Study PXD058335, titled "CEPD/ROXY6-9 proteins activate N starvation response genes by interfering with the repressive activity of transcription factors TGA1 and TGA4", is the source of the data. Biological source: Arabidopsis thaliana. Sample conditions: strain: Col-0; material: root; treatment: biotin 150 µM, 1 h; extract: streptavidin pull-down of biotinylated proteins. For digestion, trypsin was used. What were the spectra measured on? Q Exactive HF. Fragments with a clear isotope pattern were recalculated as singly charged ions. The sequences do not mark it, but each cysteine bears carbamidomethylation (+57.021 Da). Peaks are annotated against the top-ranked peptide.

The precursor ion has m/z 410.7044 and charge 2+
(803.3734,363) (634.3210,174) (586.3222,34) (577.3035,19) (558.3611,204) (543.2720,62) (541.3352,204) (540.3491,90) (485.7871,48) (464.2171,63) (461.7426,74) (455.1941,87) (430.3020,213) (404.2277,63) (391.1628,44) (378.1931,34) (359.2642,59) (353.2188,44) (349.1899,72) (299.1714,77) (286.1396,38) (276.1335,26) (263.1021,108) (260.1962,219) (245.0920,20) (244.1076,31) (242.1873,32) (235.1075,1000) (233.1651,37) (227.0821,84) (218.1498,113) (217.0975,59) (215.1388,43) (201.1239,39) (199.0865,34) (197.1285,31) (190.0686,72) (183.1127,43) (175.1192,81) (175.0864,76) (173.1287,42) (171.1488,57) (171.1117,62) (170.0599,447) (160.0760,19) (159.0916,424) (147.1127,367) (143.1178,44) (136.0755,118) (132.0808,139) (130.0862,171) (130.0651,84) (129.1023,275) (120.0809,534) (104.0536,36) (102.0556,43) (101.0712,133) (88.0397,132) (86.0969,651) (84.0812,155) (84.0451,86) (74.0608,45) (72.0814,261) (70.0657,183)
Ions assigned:
mz,ion
147.1127,y1
218.1498,y2
349.1899,y3
464.2171,y4
577.3035,y5
634.3210,y6
244.1076,b2
129.1023,y1-H2O
130.0862,y1-NH3
201.1239,y2-NH3
286.1396,GID internal
84.0812,immonium K-NH3
86.0969,immonium L/I
88.0397,immonium D
104.0536,immonium M
159.0916,immonium W
Assignment: WGIDMAK
How sure: 0.99
Not ruled out: none found
PTMs: none | Molecular formula: C37H57N9O10S | Error: -0.8 ppm | Share of listed intensity explained: 32% | Order taken from the database: none